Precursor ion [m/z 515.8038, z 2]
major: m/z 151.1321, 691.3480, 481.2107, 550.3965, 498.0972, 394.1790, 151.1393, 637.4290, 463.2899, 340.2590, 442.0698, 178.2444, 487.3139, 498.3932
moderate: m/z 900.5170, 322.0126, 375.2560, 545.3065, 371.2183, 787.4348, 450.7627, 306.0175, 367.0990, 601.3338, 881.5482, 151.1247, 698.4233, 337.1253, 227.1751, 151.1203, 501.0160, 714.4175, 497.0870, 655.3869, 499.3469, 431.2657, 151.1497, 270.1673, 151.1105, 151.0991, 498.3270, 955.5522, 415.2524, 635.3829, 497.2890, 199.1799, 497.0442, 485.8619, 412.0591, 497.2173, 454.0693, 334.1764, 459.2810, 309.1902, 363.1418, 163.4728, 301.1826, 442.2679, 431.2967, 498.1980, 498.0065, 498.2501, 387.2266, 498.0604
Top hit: LLLPISPFM
Estimated confidence: near certain
Modified residues: none
Formula: C51H83N9O11S
Calculated monoisotopic mass: 1029.5933 Da
Precursor error: -0.2 ppm
Matched intensity: 29%
Cleavages seen: 5 of 8
Protein: NADH-ubiquinone oxidoreductase chain 2 (MT-ND2, P03891)
Position in protein: 335-343
Order taken from the database: P4-I5, P7-F8
Explained peaks: a2 (199.1799), b2 (227.1751), b3 (340.2590), y3 (394.1790), y4 (481.2107), b5 (550.3965), b6 (637.4290), y6 (691.3480), b8 (881.5482)

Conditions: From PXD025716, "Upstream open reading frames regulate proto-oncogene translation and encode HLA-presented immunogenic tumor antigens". The sample originates from Homo sapiens. The sample: material: CD34-enriched hematopoietic progenitor cells from mobilized blood; clinical group: benign (no hematological malignancy); extract: HLA class I peptides (W6/32 immunoaffinity); method: nano-LC-MS/MS, Orbitrap Fusion Lumos, CID, positive. The peptides were measured without protease digestion. Peptides were fragmented with CID.